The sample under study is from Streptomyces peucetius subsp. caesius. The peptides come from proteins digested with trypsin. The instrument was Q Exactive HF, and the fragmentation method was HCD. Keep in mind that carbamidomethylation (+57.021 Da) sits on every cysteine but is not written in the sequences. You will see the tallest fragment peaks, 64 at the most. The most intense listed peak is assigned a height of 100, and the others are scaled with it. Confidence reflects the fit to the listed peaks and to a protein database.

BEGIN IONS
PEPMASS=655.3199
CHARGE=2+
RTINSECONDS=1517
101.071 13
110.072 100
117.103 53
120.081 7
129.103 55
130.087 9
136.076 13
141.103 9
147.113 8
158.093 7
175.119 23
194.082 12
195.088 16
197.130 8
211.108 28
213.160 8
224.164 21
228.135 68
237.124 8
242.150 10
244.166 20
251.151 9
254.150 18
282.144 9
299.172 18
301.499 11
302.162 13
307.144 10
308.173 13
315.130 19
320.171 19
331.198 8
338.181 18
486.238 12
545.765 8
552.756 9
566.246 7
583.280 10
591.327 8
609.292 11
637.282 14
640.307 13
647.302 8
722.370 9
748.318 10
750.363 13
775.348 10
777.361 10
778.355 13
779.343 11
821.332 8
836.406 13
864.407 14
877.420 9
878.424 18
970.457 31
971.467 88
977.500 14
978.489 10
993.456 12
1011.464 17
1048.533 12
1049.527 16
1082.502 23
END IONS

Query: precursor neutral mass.
The expression (m/z − 1.00728) × 2 evaluates to 1308.625 Da.

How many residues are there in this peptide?
Its length is 12 residues.

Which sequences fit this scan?
VQASFHGHIQDA
Reliability: confident, 99%

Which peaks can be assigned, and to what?
- 101.071: Q immonium
- 110.072: H immonium
- 120.081: F immonium
- 211.108: b2-NH3
- 228.135: b2
- 282.144: b3-NH3
- 299.172: b3
- 308.173: internal GHI
- 315.130: y3-H2O
- 566.246: y5-NH3
- 583.280: y5
- 640.307: y6
- 777.361: y7
- 864.407: b8
- 977.500: b9
- 993.456: y9-H2O
- 1011.464: y9
- 1082.502: y10

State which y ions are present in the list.
y5, y6, y7, y9 and y10.

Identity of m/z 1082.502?
For m/z 1082.502, the assignment is y10: the last 10 residues (ASFHGHIQDA), charge 1+.